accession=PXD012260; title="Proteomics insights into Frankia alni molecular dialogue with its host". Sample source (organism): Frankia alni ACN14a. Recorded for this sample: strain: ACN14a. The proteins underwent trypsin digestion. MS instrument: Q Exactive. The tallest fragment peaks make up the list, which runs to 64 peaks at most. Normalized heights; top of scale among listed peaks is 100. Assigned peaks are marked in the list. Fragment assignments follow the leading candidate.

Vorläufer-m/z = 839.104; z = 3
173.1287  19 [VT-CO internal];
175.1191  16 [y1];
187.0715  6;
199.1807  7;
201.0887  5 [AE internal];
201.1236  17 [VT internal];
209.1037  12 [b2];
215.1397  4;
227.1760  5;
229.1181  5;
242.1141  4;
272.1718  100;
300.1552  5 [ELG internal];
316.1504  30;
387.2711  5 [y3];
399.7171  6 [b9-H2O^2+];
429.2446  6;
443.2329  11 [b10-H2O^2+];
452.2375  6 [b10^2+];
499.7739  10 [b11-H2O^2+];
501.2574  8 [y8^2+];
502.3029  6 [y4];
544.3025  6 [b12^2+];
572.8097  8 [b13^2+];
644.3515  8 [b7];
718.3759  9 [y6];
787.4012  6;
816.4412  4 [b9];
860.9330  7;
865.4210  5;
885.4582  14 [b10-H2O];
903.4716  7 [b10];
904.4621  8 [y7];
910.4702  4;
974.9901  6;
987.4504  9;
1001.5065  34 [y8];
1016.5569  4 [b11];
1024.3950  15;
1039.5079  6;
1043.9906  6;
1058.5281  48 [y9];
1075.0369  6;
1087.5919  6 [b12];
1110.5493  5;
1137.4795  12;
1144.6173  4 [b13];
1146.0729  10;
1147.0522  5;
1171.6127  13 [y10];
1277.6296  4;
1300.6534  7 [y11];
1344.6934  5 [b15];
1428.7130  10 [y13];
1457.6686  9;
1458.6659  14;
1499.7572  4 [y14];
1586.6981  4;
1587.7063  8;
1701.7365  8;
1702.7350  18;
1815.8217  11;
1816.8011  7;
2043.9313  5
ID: AHPAPAVTASLAGAELGPWTDDVLR, firm, 99%
Elemental formula: C112H175N31O35
Calculated mass: 2514.2867 Da
Share of listed intensity explained: 48%
Cleavages seen: 16 of 24
Protein's organism: Frankia alni
Order taken from the database: A1-H2, P3-V7, T8-A9, T20-D21, V23-L24